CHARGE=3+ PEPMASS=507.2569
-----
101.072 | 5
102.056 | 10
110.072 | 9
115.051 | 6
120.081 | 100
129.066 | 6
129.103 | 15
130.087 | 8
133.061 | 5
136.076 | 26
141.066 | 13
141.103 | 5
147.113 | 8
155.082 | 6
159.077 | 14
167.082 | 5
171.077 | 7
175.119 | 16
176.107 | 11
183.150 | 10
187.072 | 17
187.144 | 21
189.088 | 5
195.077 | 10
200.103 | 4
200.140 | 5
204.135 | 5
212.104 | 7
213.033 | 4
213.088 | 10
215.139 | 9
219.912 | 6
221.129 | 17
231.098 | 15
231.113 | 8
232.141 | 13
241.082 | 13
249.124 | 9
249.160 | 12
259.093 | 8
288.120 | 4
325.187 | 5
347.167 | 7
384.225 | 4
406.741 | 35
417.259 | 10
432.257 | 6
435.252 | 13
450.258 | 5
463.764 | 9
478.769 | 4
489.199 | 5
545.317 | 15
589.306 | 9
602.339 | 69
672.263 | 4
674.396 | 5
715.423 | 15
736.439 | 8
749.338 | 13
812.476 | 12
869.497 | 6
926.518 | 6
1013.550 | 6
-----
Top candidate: EEFTSGGPLGQK(gg)R, high, 99%
Formula: C64H102N20O23; Theoretical neutral mass: 1518.7427 Da; Cleavages seen: 10 of 12; Species: Homo sapiens; Neutral mass: 1518.749 Da; Order not shown by the fragments: F3-T4
Ions assigned:
-----
101.072 | 5 = Imm-Q
102.056 | 10 = a1
110.072 | 9 = ?
115.051 | 6 = int GG
120.081 | 100 = Imm-F
129.066 | 6 = ?
129.103 | 15 = ?
130.087 | 8 = ?
133.061 | 5 = ?
136.076 | 26 = ?
141.066 | 13 = ?
141.103 | 5 = ?
147.113 | 8 = ?
155.082 | 6 = int GP
159.077 | 14 = ?
167.082 | 5 = ?
171.077 | 7 = int TS-18
175.119 | 16 = y1
176.107 | 11 = ?
183.150 | 10 = ?
187.072 | 17 = ?
187.144 | 21 = ?
189.088 | 5 = int TS
195.077 | 10 = ?
200.103 | 4 = ?
200.140 | 5 = ?
204.135 | 5 = ?
212.104 | 7 = int GGP
213.033 | 4 = ?
213.088 | 10 = ?
215.139 | 9 = ?
219.912 | 6 = ?
221.129 | 17 = int FT-28
231.098 | 15 = a2
231.113 | 8 = int FT-18
232.141 | 13 = ?
241.082 | 13 = b2-18
249.124 | 9 = int FT
249.160 | 12 = ?
259.093 | 8 = b2
288.120 | 4 = ?
325.187 | 5 = int GGPL
347.167 | 7 = ?
384.225 | 4 = ?
406.741 | 35 = y6^2+
417.259 | 10 = y2
432.257 | 6 = ?
435.252 | 13 = y7^2+
450.258 | 5 = ?
463.764 | 9 = y8^2+
478.769 | 4 = ?
489.199 | 5 = b4-18
545.317 | 15 = y3
589.306 | 9 = ?
602.339 | 69 = y4
672.263 | 4 = ?
674.396 | 5 = ?
715.423 | 15 = y5
736.439 | 8 = ?
749.338 | 13 = ?
812.476 | 12 = y6
869.497 | 6 = y7
926.518 | 6 = y8
1013.550 | 6 = y9
-----

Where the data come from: The sample was sourced from Homo sapiens. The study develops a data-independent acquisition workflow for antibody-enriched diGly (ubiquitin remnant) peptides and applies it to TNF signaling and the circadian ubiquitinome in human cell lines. Conditions of this sample: strain: U2OS; material: cells; treatment: MG132 (proteasome inhibitor); dose: 10 µM; time: 4 h; medium: DMEM with 10% fetal bovine serum; extract: diGly (K-ε-GG) antibody enrichment; fraction: pool P1. Enzyme: trypsin. Spectra were acquired by HCD fragmentation; the instrument was Q Exactive.